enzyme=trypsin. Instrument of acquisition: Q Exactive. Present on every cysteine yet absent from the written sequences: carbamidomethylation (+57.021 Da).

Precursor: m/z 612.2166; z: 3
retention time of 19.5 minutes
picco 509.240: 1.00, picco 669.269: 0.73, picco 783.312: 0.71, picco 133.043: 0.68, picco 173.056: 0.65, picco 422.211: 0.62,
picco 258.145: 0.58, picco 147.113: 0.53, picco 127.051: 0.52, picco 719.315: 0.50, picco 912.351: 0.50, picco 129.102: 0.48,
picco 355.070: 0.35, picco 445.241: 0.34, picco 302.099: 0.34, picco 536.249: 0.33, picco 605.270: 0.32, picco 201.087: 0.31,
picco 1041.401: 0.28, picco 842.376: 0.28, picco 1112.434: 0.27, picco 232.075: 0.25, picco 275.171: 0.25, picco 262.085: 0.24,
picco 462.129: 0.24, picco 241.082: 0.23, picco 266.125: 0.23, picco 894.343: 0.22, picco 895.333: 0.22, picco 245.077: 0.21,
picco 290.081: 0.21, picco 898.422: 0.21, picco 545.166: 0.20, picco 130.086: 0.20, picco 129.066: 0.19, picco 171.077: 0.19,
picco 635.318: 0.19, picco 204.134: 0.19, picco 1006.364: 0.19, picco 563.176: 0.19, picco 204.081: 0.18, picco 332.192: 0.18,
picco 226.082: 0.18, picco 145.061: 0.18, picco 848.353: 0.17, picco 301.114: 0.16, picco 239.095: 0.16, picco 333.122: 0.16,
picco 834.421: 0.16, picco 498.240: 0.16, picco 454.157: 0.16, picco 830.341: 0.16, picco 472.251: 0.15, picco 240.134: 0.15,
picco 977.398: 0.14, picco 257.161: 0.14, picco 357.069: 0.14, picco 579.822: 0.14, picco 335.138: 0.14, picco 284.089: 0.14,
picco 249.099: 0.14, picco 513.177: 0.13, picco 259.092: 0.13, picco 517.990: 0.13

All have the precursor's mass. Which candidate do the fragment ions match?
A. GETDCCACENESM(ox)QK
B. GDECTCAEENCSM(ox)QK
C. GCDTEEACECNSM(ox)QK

B (GDECTCAEENCSM(ox)QK). Count of matched b and y ions: 7 for A, 14 for B and 7 for C.

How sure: firm, 99%
What each peak is: 129.102 -> y1-H2O | 130.086 -> y1-NH3 | 133.043 -> imm(C(cam)) | 145.061 -> a2 | 147.113 -> y1 | 173.056 -> b2 | 201.087 -> int(AE) | 204.081 -> int(CA-CO) | 232.075 -> int(CA) | 241.082 -> int(EE-H2O) | 245.077 -> int(DE) | 257.161 -> y2-H2O | 258.145 -> y2-NH3 | 259.092 -> int(EE) | 262.085 -> int(CT) | 275.171 -> y2 | 284.089 -> b3-H2O | 290.081 -> int(EC) | 302.099 -> b3 | 333.122 -> int(TCA) | 335.138 -> y5 2+ | 422.211 -> y3 | 445.241 -> y4-CH4SO | 462.129 -> b4 | 509.240 -> y4 | 545.166 -> b5-H2O | 563.176 -> b5 | 605.270 -> y5-CH4SO | 669.269 -> y5 | 719.315 -> y6-CH4SO | 783.312 -> y6 | 848.353 -> y7-CH4SO | 894.343 -> y7-H2O | 895.333 -> y7-NH3 | 912.351 -> y7 | 977.398 -> y8-CH4SO | 1041.401 -> y8 | 1112.434 -> y9